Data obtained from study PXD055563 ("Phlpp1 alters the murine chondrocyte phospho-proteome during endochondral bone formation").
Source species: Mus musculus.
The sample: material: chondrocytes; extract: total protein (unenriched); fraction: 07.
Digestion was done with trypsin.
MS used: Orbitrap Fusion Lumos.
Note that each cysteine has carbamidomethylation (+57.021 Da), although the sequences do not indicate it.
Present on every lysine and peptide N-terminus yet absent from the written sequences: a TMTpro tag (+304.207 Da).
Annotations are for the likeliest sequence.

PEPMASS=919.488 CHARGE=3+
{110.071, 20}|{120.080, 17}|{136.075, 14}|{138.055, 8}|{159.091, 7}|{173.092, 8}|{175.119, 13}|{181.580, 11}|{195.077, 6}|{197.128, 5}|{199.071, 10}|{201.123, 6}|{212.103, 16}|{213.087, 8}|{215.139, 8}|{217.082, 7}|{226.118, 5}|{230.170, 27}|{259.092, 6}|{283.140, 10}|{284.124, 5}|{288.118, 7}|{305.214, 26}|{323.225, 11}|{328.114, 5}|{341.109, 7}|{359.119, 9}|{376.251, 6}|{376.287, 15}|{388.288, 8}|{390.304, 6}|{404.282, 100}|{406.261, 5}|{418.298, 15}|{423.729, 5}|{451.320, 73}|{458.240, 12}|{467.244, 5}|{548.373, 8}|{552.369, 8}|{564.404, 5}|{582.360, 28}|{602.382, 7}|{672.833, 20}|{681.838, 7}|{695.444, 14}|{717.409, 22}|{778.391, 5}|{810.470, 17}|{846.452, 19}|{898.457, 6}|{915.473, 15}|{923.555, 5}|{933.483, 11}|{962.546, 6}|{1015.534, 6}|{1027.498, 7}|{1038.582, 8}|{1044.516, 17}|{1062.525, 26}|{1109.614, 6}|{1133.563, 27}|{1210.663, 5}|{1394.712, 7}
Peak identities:
- 451.320: y(1) +K
- 582.360: y(2) +M
- 695.444: y(3) +L
- 810.470: y(4) +D
- 923.555: y(5) +L
- 1038.582: y(6) +D
- 1109.614: y(7) +A
- 1210.663: y(8) +T
- 404.282: b(1) +V
- 602.382: b(3) +PT
- 717.409: b(4) +D
- 846.452: b(5) +E
- 933.483: b(6) +S
- 1062.525: b(7) +E
- 1133.563: b(8) +A
- 915.473: b(6)-H2O
- 1044.516: b(7)-H2O
- 376.287: a(1)
- 173.092: AT internal
- 197.128: TL-H2O internal
- 199.071: TD-H2O internal
- 215.139: TL internal
- 217.082: TD internal
- 288.118: SEA internal
- 305.214: cleaved tag
Ranking:
  VPTDESEAQTLATADLDLMK - 0.99
Chemical formula: C106[13C]14H200N24[15N]4O42S
Share of listed intensity explained: 58%
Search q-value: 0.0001
Precursor neutral mass: 2755.442 Da
Stretches of unproven order: P2-T3, Q9-A12